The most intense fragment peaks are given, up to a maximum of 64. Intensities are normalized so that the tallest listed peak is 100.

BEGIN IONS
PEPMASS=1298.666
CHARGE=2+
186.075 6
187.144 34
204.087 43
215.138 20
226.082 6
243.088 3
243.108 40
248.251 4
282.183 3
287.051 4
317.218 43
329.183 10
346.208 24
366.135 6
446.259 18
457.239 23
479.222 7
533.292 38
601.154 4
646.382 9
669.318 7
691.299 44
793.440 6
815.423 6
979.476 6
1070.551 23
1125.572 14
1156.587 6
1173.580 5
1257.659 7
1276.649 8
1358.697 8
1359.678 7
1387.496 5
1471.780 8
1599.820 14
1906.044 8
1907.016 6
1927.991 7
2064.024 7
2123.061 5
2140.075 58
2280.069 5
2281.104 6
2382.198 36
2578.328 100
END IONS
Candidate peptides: no peptide assigned
Precursor neutral mass: 2595.317 Da

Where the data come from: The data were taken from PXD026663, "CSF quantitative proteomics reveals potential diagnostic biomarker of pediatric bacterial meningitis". The sample analysed here came from Homo sapiens. The sample: material: cerebrospinal fluid. Proteolysis: trypsin. The experiment used Q Exactive as its mass spectrometer. Where isotope peaks gave a fragment's charge, it was converted to its singly charged m/z.